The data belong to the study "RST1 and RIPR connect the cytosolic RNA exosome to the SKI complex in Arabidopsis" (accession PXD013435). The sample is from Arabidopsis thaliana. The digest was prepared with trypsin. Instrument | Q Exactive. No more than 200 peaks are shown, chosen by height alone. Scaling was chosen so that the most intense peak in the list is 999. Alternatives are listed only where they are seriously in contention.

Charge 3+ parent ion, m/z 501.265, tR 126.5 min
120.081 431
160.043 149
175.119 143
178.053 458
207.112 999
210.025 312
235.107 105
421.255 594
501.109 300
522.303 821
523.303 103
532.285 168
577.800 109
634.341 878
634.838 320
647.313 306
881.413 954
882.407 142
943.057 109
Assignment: SFIRFDDVTFVR
Conf.: very strong, 99%
Calculated monoisotopic mass: 1500.7725 Da | Residues whose order the peaks leave open: S1-F2, R4-D7, F10-V11
Peak annotations: a2 207.112, b7 881.413, y10^2 634.341, y4 522.303, y3 421.255, imm(F) 120.081, y10^2 13C 634.838, int. IRFD 532.285, y1 175.119, y9^2 577.800, b2 235.107, y4 13C 523.303